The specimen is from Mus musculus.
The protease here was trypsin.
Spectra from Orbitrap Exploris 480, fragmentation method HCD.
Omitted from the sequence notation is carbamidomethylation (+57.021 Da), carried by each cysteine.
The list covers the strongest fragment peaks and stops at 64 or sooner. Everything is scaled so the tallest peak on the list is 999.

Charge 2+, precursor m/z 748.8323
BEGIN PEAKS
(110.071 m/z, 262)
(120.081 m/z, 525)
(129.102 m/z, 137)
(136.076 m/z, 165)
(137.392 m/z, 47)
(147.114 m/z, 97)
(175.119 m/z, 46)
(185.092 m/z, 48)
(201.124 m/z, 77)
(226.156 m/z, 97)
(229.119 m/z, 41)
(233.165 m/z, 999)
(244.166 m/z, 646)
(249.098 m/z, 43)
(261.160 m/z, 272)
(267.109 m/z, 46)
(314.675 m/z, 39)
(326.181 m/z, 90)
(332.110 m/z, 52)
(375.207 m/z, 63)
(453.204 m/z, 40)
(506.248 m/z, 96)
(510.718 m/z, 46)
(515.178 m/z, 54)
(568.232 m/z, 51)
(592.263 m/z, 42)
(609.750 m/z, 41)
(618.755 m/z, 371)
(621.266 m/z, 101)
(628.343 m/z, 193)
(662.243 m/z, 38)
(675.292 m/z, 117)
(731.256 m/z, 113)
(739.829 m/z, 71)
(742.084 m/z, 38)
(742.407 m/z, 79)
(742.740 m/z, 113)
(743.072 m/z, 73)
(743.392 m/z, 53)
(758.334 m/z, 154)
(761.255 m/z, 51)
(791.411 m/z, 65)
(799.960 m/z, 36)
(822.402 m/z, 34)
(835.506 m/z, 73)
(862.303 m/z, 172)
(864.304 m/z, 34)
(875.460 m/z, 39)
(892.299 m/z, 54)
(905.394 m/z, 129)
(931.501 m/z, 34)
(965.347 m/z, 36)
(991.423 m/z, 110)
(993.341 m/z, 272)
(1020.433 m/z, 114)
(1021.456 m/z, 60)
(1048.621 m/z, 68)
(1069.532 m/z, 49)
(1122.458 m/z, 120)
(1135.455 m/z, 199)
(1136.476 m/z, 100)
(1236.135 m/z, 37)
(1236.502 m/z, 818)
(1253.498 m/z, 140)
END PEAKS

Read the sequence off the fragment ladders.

The precursor at m/z 748.8323 with charge 2+ has a neutral mass of 1495.650 Da.

The y ladder begins at 19.018 (water plus a proton) and is read from the C-terminus:
y1 147.114: +128.096 = K
y2 244.166: +97.052 = P
y3 375.207: +131.041 = M
y4 506.248: +131.041 = M
y6 758.334: +252.086 = possibly D + H
y7 905.394: +147.060 = F
y8 1020.433: +115.039 = D
y9 1135.455: +115.022 = D
y10 1236.502: +101.047 = T
Whole peptide (MH+) minus the last y ion: 260.16 = possibly F + L/I

b ladder as read from the N-terminus, with a proton (1.007) as the base:
b2 261.160: +260.153 = possibly F + L/I
b ion 592.263: +331.103 = an unread stretch
b ion 991.423: +399.160 = an unread stretch
b ion 1122.458: +131.035 = M
b ion 1253.498: +131.040 = M
The whole peptide (MH+ - H2O) lies 225.15 above the last b ion, matching possibly K + P

What the steps support is [gap 260.153]TDDF[gap 252.086]MMPK; they leave the rest open.

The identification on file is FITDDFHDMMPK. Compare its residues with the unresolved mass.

- FI: calculated 260.152, observed 260.153
- HD: calculated 252.086, observed 252.086
The whole peptide comes to 1495.648 Da, against 1495.650 measured.

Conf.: very strong, 99%
Ion assignments:
110.071  imm H
120.081  imm F
129.102  y1-H2O
147.114  y1
226.156  y2-H2O
233.165  a2
244.166  y2
261.160  b2
332.110  internal-TDD
375.207  y3
453.204  y7^2+
506.248  y4
510.718  y8^2+
515.178  internal-HDMM
568.232  y9^2+
592.263  b5
609.750  y10-H2O^2+
618.755  y10^2+
675.292  y11^2+
739.829  precursor-H2O^2+
758.334  y6
905.394  y7
991.423  b8
1020.433  y8
1122.458  b9
1135.455  y9
1236.502  y10
1253.498  b10